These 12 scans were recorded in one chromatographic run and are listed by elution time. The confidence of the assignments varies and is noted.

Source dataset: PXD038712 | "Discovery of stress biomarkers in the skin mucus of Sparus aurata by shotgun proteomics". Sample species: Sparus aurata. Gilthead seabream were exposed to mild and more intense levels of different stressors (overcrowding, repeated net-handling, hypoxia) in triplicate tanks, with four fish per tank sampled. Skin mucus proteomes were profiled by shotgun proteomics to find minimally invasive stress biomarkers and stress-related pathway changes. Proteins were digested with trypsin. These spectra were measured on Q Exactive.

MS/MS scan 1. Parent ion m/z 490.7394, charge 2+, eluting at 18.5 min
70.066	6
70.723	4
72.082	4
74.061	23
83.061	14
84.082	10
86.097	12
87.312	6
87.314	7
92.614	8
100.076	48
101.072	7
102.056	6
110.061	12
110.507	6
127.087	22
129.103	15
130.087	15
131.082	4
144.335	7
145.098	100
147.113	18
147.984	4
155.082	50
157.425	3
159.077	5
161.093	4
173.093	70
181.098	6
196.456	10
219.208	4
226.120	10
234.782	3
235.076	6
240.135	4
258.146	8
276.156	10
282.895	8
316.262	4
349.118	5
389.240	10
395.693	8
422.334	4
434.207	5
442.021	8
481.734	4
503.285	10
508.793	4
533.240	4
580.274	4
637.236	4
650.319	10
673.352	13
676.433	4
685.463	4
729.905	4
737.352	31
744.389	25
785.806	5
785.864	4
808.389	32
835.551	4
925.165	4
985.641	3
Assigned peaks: 147.11 is y1, 276.16 is y2, 389.24 is y3, 503.29 is y4, 650.32 is y5, 737.35 is y6, 808.39 is y7, 173.09 is b2, 129.10 is y1-H2O, 130.09 is y1-NH3, 258.15 is y2-H2O, 673.35 is y6-CH4SO, 744.39 is y7-CH4SO, 395.69 is y7-H2O²⁺, 155.08 is b2-H2O, 226.12 is b3-H2O, 145.10 is a2, 481.73 is prec-H2O²⁺, 131.08 is internal AS-CO, 159.08 is internal AS, 235.08 is internal SM(+15.99), 349.12 is internal SM(+15.99)N, 74.06 is imm(T), 84.08 is imm(K-NH3), 86.10 is imm(L/I), 102.06 is imm(E)
Putative IDs:
- ATASM(+15.99)NLEK	very strong
Modifications: oxidation on M5
Molecular formula: C39H69N11O16S
Precursor mass error: -0.2 ppm
Share of listed intensity explained: 66%
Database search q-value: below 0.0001

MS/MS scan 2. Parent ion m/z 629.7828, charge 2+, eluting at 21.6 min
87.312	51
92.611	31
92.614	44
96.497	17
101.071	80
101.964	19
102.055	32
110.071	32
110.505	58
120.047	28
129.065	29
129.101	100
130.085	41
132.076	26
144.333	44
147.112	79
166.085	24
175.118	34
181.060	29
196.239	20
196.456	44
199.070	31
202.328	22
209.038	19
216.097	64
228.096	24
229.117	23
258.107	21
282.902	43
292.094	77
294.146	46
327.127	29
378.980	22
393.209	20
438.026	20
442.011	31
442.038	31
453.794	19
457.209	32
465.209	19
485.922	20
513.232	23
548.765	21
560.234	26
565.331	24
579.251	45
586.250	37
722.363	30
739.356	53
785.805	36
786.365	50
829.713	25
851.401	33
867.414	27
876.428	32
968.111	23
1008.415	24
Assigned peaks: 147.11 is y1, 294.15 is y2, 457.21 is y3, 586.25 is y4, 786.37 is y6, 579.25 is y9²⁺, 216.10 is b2, 129.10 is y1-H2O, 130.09 is y1-NH3, 393.21 is y3-CH4SO, 722.36 is y6-CH4SO, 513.23 is y8-H2O²⁺, 199.07 is b2-NH3, 327.13 is b3-NH3, 101.07 is imm(Q), 102.06 is imm(E)
Putative IDs:
- TNQETVEYM(+15.99)K	very strong
Modifications: oxidation on M9
Molecular formula: C52H83N13O21S
Precursor mass error: -2.9 ppm
Share of listed intensity explained: 37%
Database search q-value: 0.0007

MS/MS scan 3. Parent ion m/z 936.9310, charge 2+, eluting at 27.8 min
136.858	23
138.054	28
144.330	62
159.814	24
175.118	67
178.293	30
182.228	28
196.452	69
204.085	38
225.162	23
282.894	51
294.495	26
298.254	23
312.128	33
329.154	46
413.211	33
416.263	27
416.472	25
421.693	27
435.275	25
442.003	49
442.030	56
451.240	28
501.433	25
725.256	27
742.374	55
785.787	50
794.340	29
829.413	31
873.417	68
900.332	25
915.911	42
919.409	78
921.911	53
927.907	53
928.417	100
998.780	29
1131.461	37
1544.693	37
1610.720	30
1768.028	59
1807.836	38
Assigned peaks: 175.12 is y1, 742.37 is y8, 829.41 is y9, 1544.69 is y15, 329.15 is b3, 794.34 is b7, 1131.46 is b10, 413.21 is y4-NH3, 312.13 is b3-NH3, 927.91 is prec-H2O²⁺, 928.42 is prec-NH3²⁺
Putative IDs:
- GRDYSSQSYSPSGAGPTR	strong
Modifications: none
Molecular formula: C77H117N25O30
Precursor mass error: +4.1 ppm
Share of listed intensity explained: 31%
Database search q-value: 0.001

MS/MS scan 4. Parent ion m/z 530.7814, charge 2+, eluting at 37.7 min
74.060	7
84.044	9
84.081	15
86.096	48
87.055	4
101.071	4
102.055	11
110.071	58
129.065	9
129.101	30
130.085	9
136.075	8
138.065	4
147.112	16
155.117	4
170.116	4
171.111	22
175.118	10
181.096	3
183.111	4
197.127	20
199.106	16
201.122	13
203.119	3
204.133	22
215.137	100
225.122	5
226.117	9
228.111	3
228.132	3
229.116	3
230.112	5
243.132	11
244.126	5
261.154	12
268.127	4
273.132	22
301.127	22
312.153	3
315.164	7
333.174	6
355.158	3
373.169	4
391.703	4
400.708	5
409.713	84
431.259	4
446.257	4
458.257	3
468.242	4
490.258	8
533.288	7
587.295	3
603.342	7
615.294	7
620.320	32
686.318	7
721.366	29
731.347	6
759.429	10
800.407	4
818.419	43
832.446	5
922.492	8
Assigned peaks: 147.11 is y1, 204.13 is y2, 333.17 is y3, 446.26 is y4, 533.29 is y5, 620.32 is y6, 721.37 is y7, 818.42 is y8, 409.71 is y8²⁺, 243.13 is b2, 615.29 is b6, 129.10 is y1-H2O, 130.09 is y1-NH3, 315.16 is y3-H2O, 800.41 is y8-H2O, 400.71 is y8-H2O²⁺, 225.12 is b2-H2O, 102.06 is a1, 215.14 is a2, 587.30 is a6, 171.11 is internal PT-CO, 181.10 is internal PT-H2O, 183.11 is internal SL-H2O, 199.11 is internal PT, 201.12 is internal SL, 373.17 is internal PTSS, 74.06 is imm(T), 84.04 is imm(E-H2O), 84.08 is imm(K-NH3), 86.10 is imm(L/I)
Putative IDs:
- EIPTSSLEGK	very strong
Modifications: none
Molecular formula: C45H77N11O18
Precursor mass error: +3.2 ppm
Share of listed intensity explained: 67%
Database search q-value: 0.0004

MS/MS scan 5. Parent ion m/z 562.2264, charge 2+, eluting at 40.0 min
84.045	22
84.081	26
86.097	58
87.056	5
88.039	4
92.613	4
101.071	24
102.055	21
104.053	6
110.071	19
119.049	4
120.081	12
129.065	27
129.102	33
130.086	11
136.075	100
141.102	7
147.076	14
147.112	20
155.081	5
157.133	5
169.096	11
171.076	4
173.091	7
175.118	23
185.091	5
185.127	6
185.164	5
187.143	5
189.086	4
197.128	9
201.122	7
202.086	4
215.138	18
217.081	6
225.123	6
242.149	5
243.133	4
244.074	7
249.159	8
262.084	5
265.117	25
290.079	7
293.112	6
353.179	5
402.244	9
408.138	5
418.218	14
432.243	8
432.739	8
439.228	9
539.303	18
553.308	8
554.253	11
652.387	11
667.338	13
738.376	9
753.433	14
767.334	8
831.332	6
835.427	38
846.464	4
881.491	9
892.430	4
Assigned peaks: 147.11 is y1, 831.33 is y7, 293.11 is b2, 408.14 is b3, 129.10 is y1-H2O, 130.09 is y1-NH3, 767.33 is y7-CH4SO, 265.12 is a2, 84.05 is imm(E-H2O), 84.08 is imm(K-NH3), 88.04 is imm(D), 102.06 is imm(E), 104.05 is imm(M), 136.08 is imm(Y)
Putative IDs:
- YEDM(+15.99)AGYMK	weak
- YEDMAGYM(+15.99)K	very weak
Probable second peptide in the scan: ELQTLHNLR/2 at m/z 562.32, with 175.12 is y1, 243.13 is b2, 402.24 is y3, 539.30 is y4, 652.39 is y5, 753.43 is y6, 881.49 is y7

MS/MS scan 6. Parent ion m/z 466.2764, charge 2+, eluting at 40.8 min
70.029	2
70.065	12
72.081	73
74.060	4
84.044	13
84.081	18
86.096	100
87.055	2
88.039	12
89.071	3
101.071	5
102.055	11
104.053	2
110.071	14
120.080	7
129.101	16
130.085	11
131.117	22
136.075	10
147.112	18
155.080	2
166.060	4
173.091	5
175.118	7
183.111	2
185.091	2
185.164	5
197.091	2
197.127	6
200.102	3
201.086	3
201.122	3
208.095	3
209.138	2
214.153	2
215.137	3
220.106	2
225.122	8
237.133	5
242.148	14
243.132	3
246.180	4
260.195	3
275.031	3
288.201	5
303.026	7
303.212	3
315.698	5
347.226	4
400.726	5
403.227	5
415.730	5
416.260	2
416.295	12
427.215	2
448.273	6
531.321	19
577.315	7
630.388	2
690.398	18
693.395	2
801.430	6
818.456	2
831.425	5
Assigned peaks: 147.11 is y1, 246.18 is y2, 347.23 is y3, 448.27 is y4, 577.32 is y5, 690.40 is y6, 818.46 is y7, 242.15 is b2, 129.10 is y1-H2O, 130.09 is y1-NH3, 801.43 is y7-NH3, 400.73 is y7-H2O²⁺, 225.12 is b2-NH3, 214.15 is a2, 183.11 is internal TV-H2O, 201.12 is internal TV, 215.14 is internal LE-CO, 243.13 is internal LE, 72.08 is imm(V), 74.06 is imm(T), 84.04 is imm(E-H2O), 84.08 is imm(K-NH3), 86.10 is imm(L/I), 101.07 is imm(Q), 102.06 is imm(E)
Putative IDs:
- LQLETTVK	very strong
Modifications: none
Molecular formula: C41H74N10O14
Precursor mass error: -0.4 ppm
Share of listed intensity explained: 62%
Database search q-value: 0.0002

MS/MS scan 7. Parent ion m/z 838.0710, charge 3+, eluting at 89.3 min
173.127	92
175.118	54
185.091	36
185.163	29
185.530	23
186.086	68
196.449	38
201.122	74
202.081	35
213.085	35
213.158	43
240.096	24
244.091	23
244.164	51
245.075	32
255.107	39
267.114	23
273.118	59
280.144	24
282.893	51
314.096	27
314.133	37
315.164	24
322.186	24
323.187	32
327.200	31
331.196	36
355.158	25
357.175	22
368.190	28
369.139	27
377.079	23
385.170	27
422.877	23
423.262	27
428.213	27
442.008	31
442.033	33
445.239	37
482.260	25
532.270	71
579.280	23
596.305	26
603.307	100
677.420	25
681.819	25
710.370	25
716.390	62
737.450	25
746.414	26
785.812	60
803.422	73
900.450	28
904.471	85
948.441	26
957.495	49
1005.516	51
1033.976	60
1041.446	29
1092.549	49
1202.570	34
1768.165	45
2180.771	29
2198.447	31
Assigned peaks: 244.16 is y2, 331.20 is y3, 445.24 is y4, 532.27 is y5, 603.31 is y6, 716.39 is y7, 803.42 is y8, 904.47 is y9, 1005.52 is y10, 1092.55 is y11, 186.09 is b2, 273.12 is b3, 428.21 is y4-NH3, 681.82 is y14-H2O²⁺, 255.11 is b3-H2O, 368.19 is b4-H2O, 482.26 is b5-NH3, 596.31 is b6-H2O, 710.37 is b7-NH3, 315.16 is internal NSL
Putative IDs:
- ANSLLDLGSSSSNSSSTTSLASNSPK	strong
Modifications: none
Molecular formula: C100H170N30O45
Precursor mass error: -1.0 ppm
Share of listed intensity explained: 39%
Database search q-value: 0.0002

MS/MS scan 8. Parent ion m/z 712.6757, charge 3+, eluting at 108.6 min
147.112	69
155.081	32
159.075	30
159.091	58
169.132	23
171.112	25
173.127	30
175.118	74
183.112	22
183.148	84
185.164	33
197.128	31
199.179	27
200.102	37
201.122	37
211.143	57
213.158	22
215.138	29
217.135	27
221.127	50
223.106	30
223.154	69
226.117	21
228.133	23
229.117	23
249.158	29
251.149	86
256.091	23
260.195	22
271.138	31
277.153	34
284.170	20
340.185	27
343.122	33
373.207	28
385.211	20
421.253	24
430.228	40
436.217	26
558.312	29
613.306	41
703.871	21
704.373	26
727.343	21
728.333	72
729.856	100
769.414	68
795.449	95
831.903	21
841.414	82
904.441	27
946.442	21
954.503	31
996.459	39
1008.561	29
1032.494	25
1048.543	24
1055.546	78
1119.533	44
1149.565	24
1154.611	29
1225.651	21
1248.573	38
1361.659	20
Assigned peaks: 175.12 is y1, 421.25 is y3, 558.31 is y4, 904.44 is y7, 1032.49 is y8, 1119.53 is y9, 1248.57 is y10, 1361.66 is y11, 729.86 is y12²⁺, 831.90 is y14²⁺, 159.08 is b2, 256.09 is b3-H2O, 343.12 is b4-H2O, 340.19 is internal PLE
Putative IDs:
- ASDSIGFPLESQC(+57.02)SVHFVR	very strong
Modifications: carbamidomethylation on C13
Molecular formula: C93H142N26O30S
Precursor mass error: -2.5 ppm
Share of listed intensity explained: 21%
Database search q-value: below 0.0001

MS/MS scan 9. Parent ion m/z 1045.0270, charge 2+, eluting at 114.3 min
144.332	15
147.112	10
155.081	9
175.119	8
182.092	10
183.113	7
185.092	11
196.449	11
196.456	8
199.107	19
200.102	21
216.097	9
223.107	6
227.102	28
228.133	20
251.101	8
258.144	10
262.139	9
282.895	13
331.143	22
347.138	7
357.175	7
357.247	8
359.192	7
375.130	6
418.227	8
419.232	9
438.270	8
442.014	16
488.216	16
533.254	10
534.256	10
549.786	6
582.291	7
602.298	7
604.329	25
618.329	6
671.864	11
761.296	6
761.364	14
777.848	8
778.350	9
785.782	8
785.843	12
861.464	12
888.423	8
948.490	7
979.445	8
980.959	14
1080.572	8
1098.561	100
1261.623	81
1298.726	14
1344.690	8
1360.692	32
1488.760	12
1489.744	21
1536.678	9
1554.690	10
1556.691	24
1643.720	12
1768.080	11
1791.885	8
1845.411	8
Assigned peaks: 175.12 is y1, 602.30 is y5, 888.42 is y8, 1098.56 is y10, 549.79 is y10²⁺, 1261.62 is y11, 1360.69 is y12, 1488.76 is y13, 488.22 is b5, 375.13 is internal GMDA
Putative IDs:
- IGMDALQVYPISQANANQR	strong
Modifications: none
Molecular formula: C89H145N27O29S
Precursor mass error: -1.3 ppm
Share of listed intensity explained: 31%
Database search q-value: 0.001

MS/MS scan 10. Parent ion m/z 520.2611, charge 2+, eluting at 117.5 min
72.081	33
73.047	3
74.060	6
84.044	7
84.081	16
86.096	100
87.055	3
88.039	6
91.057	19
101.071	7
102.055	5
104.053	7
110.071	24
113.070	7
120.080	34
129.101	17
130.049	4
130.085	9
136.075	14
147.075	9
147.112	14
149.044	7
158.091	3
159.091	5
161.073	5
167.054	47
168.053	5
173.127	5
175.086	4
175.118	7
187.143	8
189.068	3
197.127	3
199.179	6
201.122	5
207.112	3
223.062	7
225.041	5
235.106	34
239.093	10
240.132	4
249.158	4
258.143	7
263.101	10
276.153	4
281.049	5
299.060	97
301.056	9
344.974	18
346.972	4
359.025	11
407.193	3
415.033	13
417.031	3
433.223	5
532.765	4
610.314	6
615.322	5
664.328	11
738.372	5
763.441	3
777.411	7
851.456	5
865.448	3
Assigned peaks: 147.11 is y1, 276.15 is y2, 407.19 is y3, 664.33 is y6, 777.41 is y7, 263.10 is b2, 129.10 is y1-H2O, 130.09 is y1-NH3, 258.14 is y2-H2O, 88.04 is a1, 235.11 is a2, 84.04 is imm(E-H2O), 84.08 is imm(K-NH3), 86.10 is imm(L/I), 102.06 is imm(E), 104.05 is imm(M), 120.08 is imm(F)
Putative IDs:
- DFIGSLMEK	very strong
Modifications: none
Molecular formula: C46H74N10O15S
Precursor mass error: +2.0 ppm
Share of listed intensity explained: 38%
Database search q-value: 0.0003

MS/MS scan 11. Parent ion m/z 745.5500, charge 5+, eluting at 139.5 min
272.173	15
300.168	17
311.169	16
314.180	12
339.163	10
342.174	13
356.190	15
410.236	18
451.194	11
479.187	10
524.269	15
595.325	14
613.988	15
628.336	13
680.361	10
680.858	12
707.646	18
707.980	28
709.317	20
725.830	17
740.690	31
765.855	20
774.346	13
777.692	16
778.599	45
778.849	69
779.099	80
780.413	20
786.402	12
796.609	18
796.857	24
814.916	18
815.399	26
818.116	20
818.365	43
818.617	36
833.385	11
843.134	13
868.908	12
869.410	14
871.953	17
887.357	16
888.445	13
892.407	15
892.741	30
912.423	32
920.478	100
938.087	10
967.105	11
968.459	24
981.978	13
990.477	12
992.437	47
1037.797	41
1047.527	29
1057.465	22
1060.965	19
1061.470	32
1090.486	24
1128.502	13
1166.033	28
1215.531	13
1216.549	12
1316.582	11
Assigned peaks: 595.33 is y9²⁺, 833.39 is y13²⁺, 868.91 is y14²⁺, 912.42 is y15²⁺, 992.44 is y16²⁺, 1060.97 is y17²⁺, 707.65 is y17³⁺, 1166.03 is y19²⁺, 777.69 is y19³⁺, 1216.55 is y20²⁺, 892.41 is y22³⁺, 938.09 is y23³⁺, 967.11 is y24³⁺, 1037.80 is y26³⁺, 1061.47 is y27³⁺, 1090.49 is y28³⁺, 356.19 is b4, 339.16 is b4-NH3, 342.17 is internal GANV, 707.98 is y17³⁺+i, 869.41 is y14²⁺+i, 892.74 is y22³⁺+i
Putative IDs:
- IGANVSAPDSHGWTPLHC(+57.02)SASC(+57.02)NDRPLC(+57.02)EFLVR	strong
Modifications: carbamidomethylation on C18, carbamidomethylation on C22 and carbamidomethylation on C28
Molecular formula: C158H243N49O50S3
Precursor mass error: -0.1 ppm
Share of listed intensity explained: 32%
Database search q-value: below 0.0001

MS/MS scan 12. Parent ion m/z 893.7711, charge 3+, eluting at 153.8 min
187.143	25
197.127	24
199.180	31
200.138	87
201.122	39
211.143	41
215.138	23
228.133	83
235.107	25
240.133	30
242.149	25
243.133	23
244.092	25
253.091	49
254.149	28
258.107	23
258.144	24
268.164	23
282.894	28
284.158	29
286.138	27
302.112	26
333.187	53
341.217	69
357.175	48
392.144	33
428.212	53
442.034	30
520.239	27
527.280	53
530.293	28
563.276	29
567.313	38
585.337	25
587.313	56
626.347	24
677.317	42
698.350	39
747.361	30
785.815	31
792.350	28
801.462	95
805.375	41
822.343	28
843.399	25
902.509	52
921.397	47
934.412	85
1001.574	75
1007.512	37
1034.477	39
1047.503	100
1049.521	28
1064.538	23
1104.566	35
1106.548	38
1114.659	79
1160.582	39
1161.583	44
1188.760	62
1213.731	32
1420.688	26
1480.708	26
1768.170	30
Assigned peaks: 333.19 is y3, 563.28 is y5, 677.32 is y6, 805.38 is y7, 934.41 is y8, 1047.50 is y9, 1160.58 is y10, 392.14 is b3, 822.34 is b6, 1161.58 is y10+i
Putative IDs:
- FEDWLMPILDQMLLEQNTEGTR	strong
Modifications: none
Molecular formula: C118H183N29O38S2
Precursor mass error: +7.3 ppm
Share of listed intensity explained: 19%
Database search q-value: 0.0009